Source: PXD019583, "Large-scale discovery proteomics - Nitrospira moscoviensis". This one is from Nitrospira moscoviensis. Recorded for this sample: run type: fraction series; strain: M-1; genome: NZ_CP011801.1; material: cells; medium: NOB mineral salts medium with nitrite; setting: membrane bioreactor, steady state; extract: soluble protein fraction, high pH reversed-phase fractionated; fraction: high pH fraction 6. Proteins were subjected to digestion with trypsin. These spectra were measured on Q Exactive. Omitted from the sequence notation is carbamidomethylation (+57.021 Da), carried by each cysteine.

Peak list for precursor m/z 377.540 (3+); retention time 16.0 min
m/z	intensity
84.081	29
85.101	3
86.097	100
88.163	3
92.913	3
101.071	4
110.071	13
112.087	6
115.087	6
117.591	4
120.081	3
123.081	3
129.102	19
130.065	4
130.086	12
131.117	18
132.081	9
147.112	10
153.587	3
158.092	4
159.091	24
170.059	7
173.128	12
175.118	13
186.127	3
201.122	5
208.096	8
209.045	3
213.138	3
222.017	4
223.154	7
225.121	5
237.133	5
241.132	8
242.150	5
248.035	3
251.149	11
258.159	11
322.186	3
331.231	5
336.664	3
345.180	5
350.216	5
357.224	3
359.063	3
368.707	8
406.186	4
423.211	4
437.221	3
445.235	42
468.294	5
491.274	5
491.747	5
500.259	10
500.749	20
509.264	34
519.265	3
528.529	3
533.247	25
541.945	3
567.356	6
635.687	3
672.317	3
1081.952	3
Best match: LQSLRPCTR
Certainty: firm, 99%
Modified residues: only the fixed ones | Elemental formula: C46H83N17O14S | Calculated monoisotopic mass: 1129.6026 Da | Matched intensity: 49% | Cleavages seen: 5 of 8 | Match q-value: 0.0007 | Protein: Protein translocase subunit SecA (secA, A0A0K2G7Q5) | Location: 176-184 | Precursor neutral mass: 1129.598 Da
Fragment annotation: 86.097 immonium L/I, 445.235 y(7)^2, 509.264 y(8)^2, 533.247 y(4), 500.749 y(8)-NH3^2, 175.118 y(1), 173.128 int. SL-CO, 500.259 y(8)-H2O^2, 112.087 immonium R-NH3, 242.150 b(2), 345.180 y(5)^2, 201.122 int. SL, 225.121 b(2)-NH3, 101.071 immonium Q, 158.092 y(1)-NH3, 672.317 y(5)-NH3, 336.664 y(5)-NH3^2, 357.224 int. SLR